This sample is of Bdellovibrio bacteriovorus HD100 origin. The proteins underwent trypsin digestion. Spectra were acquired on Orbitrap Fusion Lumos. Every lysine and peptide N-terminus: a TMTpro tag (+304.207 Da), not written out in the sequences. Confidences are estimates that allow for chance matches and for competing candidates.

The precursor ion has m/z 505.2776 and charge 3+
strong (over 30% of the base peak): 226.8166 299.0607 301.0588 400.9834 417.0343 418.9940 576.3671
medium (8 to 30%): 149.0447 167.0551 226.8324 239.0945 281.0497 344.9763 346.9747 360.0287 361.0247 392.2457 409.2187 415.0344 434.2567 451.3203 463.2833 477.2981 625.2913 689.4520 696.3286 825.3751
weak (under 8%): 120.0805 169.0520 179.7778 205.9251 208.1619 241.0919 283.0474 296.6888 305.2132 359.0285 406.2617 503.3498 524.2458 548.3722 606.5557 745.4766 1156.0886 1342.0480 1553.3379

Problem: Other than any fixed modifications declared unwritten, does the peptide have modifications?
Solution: Nope.

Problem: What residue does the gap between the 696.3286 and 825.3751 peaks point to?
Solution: They sit 129.0465 apart, and that matches glutamate (E) (residue mass 129.0426).

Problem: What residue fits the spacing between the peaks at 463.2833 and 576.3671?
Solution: The gap comes to 113.0838. The residue that fits is leucine or isoleucine (L/I), residue mass 113.0841.

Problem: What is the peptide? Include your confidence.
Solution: SALIEATDSFR 99%

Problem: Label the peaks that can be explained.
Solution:
* 576.3671 = b3
* 463.2833 = b2
* 392.2457 = b1
* 696.3286 = y6
* 409.2187 = y3
* 625.2913 = y5
* 689.4520 = b4
* 825.3751 = y7
* 548.3722 = a3
* 305.2132 = tag ion
* 120.0805 = imm F
* 524.2458 = y4